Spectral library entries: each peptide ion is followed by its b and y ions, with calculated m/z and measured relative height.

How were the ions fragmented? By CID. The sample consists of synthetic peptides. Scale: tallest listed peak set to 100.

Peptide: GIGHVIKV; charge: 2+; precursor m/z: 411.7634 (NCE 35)
171.113	11	b2
228.134	3	b3
246.181	27	y2
289.176	2	b6++
298.200	12	y5++
326.711	76	y6++
353.224	64	b7++
359.265	15	y3
365.193	11	b4
383.253	4	y7++
458.334	16	y4
464.262	22	b5
577.346	100	b6
595.393	7	y5
652.414	54	y6
705.441	14	b7

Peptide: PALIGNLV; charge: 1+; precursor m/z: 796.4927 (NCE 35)
282.181	12	b3
395.265	16	b4
402.235	2	y4
452.287	12	b5
515.319	23	y5
566.330	56	b6
628.403	17	y6
679.414	100	b7
699.440	1	y7

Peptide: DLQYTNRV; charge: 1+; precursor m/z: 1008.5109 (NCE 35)
357.177	2	b3
489.278	1	y4
520.240	2	b4
621.288	1	b5
652.341	2	y5
780.400	2	y6
891.432	11	b7
893.484	100	y7

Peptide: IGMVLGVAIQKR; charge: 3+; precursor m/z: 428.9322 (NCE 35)
171.113	6	b2
302.153	4	b3
308.200	1	y5++
357.735	2	y6++
386.245	20	y7++
401.222	6	b4
442.787	31	y8++
492.322	24	y9++
514.306	3	b5
544.357	1	y4
557.842	94	y10++
586.353	100	y11++
615.394	2	y5
670.396	2	b7

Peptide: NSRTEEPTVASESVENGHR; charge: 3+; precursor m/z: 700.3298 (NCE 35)
230.119	2	b4++
242.125	1	y4++
294.640	2	b5++
306.646	2	y5++
312.178	7	y2
356.180	4	y6++
358.183	2	b3
359.162	2	b6++
369.199	15	y3
399.696	12	y7++
407.688	2	b7++
458.212	11	b8++
459.231	3	b4
464.218	8	y8++
483.242	30	y4
507.734	52	y9++
543.252	50	y10++
586.781	24	b11++
588.274	13	b5
592.786	11	y11++
612.285	57	y5
643.310	13	y12++
651.302	7	b12++
691.837	100	y13++
694.818	23	b13++
711.353	25	y6
717.316	44	b6
744.352	2	b14++
756.358	7	y14++
798.385	64	y7
808.874	9	b15++
814.369	3	b7
820.879	4	y15++
865.895	5	b16++
871.403	7	y16++
894.406	23	b17++
915.417	26	b8
927.428	28	y8
949.454	2	y17++
962.935	28	b18++
992.970	4	y18++
1014.460	78	y9
1085.497	52	y10
1172.554	4	b11
1184.565	4	y11
1301.597	6	b12

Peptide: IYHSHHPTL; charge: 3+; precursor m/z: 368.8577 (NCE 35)
132.102	11	y1
233.150	2	y2
277.155	5	b2
319.656	11	b5++
330.202	21	y3
346.180	2	y6++
388.185	32	b6++
414.709	33	y7++
436.712	2	b7++
487.236	87	b8++
496.241	100	y8++
501.246	1	b4
638.305	2	b5
691.352	1	y6
775.363	2	b6

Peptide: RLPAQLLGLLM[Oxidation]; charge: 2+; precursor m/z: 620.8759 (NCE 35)
270.192	12	b2
279.137	67	y2
340.216	2	b6++
367.245	2	b3
392.221	9	y3
425.269	3	b8++
438.282	10	b4
449.243	35	y4
481.811	42	b9++
538.353	100	b10++
562.327	26	y5
566.341	17	b5
675.411	12	y6
679.425	17	b6
792.509	59	b7
803.470	7	y7
849.531	25	b8
962.615	79	b9
971.559	16	y9
1075.699	79	b10

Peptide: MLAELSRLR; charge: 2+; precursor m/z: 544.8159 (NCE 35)
175.119	52	y1
245.132	59	b2
288.203	32	y2
316.169	45	b3
322.714	100	y5++
387.235	20	y6++
401.218	20	b7++
422.754	84	y7++
444.304	100	y3
445.212	36	b4
457.760	16	b8++
479.296	61	y8++
531.336	30	y4
558.296	9	b5
644.420	50	y5
645.328	20	b6
773.463	66	y6
801.429	75	b7
844.500	59	y7
914.513	80	b8
957.584	7	y8

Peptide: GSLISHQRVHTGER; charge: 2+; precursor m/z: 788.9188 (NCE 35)
258.145	6	b3
361.183	11	y3
462.231	22	y4
558.307	11	b10++
560.292	22	y9++
595.320	28	b6
599.290	56	y5
603.808	22	y10++
608.831	11	b11++
637.342	11	b12++
660.350	6	y11++
698.358	50	y6
701.863	39	b13++
716.892	17	y12++
723.378	22	b7
760.408	11	y13++
879.480	33	b8
978.548	33	b9
982.518	6	y8
1115.607	33	b10
1273.676	6	b12
1402.719	100	b13

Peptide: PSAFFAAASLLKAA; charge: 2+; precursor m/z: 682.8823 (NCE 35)
256.129	4	b3
289.187	12	y3
402.271	6	y4
403.198	9	b4
515.355	5	y5
550.266	11	b5
602.387	26	y6
621.303	18	b6
638.358	100	b13++
673.424	22	y7
692.340	12	b7
744.461	19	y8
763.377	23	b8
815.499	24	y9
850.409	7	b9
962.567	26	y10
963.493	17	b10
1076.578	38	b11
1109.635	10	y11
1180.672	10	y12
1204.672	6	b12
1267.704	4	y13

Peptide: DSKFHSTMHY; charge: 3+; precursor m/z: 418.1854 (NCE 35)
166.084	2	b3++
319.634	12	y5++
351.664	9	b6++
388.163	5	y6++
402.188	5	b7++
450.181	11	y3
461.697	34	y7++
467.708	5	b8++
525.745	25	y8++
536.237	100	b9++
551.228	16	y4
569.261	20	y9++
615.289	6	b5
638.260	33	y5

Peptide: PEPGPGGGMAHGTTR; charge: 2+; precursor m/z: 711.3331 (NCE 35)
521.248	5	y11++
549.759	2	y12++
598.285	100	y13++
662.807	2	y14++
1041.489	2	y11
1195.564	2	y13

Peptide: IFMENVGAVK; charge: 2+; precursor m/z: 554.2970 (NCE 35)
246.181	2	y2
261.160	36	b2
317.218	3	y3
374.240	9	y4
392.200	4	b3
424.221	13	y8++
473.308	3	y5
497.755	13	y9++
521.243	5	b4
587.351	13	y6
635.286	2	b5
716.394	31	y7
734.354	4	b6
791.376	1	b7
847.434	100	y8
862.413	3	b8
961.481	6	b9
994.503	13	y9